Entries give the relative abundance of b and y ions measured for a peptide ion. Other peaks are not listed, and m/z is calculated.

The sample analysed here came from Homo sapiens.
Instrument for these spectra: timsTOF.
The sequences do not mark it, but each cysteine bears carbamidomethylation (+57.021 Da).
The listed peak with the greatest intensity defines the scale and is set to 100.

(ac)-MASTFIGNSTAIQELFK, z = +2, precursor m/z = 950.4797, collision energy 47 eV
433.175	22	b4
536.308	29	y4
580.244	36	b5
664.366	28	y5
693.328	100	b6
777.451	47	y6
848.488	61	y7
1320.716	17	y12

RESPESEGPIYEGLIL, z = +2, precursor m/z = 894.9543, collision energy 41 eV
686.310	100	b6
815.353	90	b7
872.374	32	b8
1082.511	93	b10
1245.575	50	b11
1374.617	9	b12
1416.726	33	y13
1431.639	75	b13
1503.758	9	y14
1544.723	30	b14

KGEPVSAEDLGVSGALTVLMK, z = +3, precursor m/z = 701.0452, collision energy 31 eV
278.153	32	y2
315.166	35	b3
391.237	30	y3
542.269	68	b11++
591.353	6	y5
591.804	57	b12++
594.855	66	y12++
635.320	100	b13++
663.830	46	b14++
669.357	6	b7
704.438	51	y6
775.475	31	y7
798.399	26	b8
832.496	34	y8
913.426	11	b9
919.528	26	y9
1018.597	40	y10
1026.510	31	b10
1075.618	51	y11
1083.532	50	b11
1182.600	30	b12

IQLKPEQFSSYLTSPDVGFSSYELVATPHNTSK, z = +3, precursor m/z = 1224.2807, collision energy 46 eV
355.234	16	b3
449.235	81	y4
586.294	97	y5
683.347	100	y6
768.409	91	b13++
837.483	36	b7
855.432	48	y8
954.500	81	y9
1067.584	40	y10
1068.516	78	y20++
1594.757	84	y29++

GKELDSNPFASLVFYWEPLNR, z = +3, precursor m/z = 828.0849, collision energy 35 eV
402.246	67	y3
407.714	49	y6++
489.246	44	y7++
499.299	64	y4
543.277	6	b5
573.775	54	b11++
628.341	71	y5
630.309	29	b6
630.317	53	b12++
679.851	54	b13++
744.352	35	b7
753.385	56	b14++
814.421	55	y6
869.951	100	y14++
927.957	58	b16++
977.484	34	y7
1124.552	40	y8
1146.543	21	b11
1223.621	66	y9
1259.627	30	b12
1358.695	32	b13

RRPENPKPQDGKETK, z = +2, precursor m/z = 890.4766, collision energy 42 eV
539.305	77	b4
562.320	100	y5
653.348	35	b5
878.495	47	b7
1218.634	43	b10

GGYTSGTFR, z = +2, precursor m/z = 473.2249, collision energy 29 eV
278.114	50	b3
379.161	50	b4
423.235	23	y3
480.257	52	y4
567.289	100	y5
668.336	71	y6
831.400	26	y7

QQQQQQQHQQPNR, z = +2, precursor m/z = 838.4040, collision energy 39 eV
385.183	84	b3
386.215	35	y3
514.273	81	y4
641.300	39	b5
769.359	97	b6
779.391	89	y6
1034.476	52	b8
1035.508	37	y8
1162.535	100	b9
1163.566	45	y9
1290.593	32	b10

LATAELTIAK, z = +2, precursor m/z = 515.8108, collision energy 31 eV
286.176	80	b3
357.213	96	b4
486.256	53	b5
674.408	100	y6
700.388	100	b7
745.445	47	y7
846.493	34	y8
884.509	54	b9

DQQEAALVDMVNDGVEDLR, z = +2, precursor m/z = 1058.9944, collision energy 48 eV
244.093	86	b2
288.203	71	y2
372.151	62	b3
403.230	17	y3
501.194	83	b4
532.273	50	y4
572.231	47	b5
643.268	99	b6
688.362	39	y6
756.352	100	b7
803.389	38	y7
855.421	42	b8
970.448	54	b9
1147.541	31	y10
1200.557	29	b11